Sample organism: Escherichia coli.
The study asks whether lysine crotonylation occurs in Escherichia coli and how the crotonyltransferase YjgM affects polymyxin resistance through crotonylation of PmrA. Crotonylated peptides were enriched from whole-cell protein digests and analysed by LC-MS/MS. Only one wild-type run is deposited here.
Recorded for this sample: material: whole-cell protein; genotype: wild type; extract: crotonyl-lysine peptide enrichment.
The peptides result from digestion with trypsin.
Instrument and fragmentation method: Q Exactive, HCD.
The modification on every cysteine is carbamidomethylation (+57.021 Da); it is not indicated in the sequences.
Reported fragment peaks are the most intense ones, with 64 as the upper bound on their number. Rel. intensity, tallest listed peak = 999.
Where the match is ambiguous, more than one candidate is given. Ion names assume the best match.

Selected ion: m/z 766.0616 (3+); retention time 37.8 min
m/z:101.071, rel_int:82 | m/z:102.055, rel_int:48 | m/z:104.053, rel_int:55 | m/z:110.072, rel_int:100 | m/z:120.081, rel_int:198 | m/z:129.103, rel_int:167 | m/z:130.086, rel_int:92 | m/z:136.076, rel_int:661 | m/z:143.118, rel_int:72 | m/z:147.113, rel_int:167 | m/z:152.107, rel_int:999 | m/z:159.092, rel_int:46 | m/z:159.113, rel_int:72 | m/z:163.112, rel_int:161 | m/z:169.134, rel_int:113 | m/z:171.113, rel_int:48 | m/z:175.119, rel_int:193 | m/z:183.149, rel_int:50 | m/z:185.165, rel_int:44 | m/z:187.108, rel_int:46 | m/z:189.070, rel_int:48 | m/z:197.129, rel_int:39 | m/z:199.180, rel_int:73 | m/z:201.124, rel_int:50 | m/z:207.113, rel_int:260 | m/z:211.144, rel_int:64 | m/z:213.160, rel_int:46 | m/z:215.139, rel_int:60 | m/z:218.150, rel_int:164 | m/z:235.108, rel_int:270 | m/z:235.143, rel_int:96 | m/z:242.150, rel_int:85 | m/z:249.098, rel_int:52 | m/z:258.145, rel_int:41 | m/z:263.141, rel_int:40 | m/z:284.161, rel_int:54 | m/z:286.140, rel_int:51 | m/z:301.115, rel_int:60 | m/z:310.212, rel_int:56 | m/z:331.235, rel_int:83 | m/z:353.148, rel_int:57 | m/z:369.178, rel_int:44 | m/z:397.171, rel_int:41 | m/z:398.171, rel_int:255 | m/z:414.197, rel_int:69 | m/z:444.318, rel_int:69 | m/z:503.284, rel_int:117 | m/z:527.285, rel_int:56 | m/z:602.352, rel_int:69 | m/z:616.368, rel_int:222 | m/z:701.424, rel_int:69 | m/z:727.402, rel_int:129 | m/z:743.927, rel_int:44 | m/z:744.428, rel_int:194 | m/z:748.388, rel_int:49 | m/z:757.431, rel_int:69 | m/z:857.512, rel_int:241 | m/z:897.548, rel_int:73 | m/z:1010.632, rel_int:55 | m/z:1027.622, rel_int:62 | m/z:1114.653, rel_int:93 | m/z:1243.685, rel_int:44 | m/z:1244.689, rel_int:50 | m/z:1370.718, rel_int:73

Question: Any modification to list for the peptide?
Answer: Yes. Modification list: crotonylation on K9.

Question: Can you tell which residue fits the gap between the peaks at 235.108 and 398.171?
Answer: The gap is 163.063, which matches tyrosine (Y), residue mass 163.063.

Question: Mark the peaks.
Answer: 147.113 y1+ +K; 218.150 y2+ +A; 331.235 y3+ +I; 444.318 y4+ +L; 616.368 y6+ +GD; 744.428 y7+ +Q; 857.512 y8+ +I; 1027.622 y10+ +GI; 1114.653 y11+ +S; 1243.685 y12+ +E; 235.108 b2+ +AY; 398.171 b3+ +Y; 129.103 y1-H2O+; 130.086 y1-NH3+; 201.124 y2-NH3+; 727.402 y7-NH3+; 207.113 a2+; 143.118 int. GI-CO; 171.113 int. GI; 235.143 int. YV-CO; 242.150 int. IQ; 258.145 int. VGT; 263.141 int. YV; 284.161 int. SK(+68.03); 286.140 int. GDL; 301.115 int. QGD; 414.197 int. IQGD; 101.071 immonium Q; 102.055 immonium E; 136.076 immonium Y; 1244.689 y12+ iso1

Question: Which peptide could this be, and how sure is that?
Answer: AYYVGTDSK(+68.03)ESGIIQGDLIAK, 0.99

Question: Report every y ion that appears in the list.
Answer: y1, y2, y3, y4, y6, y7, y8, y10, y11 and y12.

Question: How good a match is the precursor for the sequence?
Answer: Against the calculated m/z of 766.0618, the error is -0.2 ppm.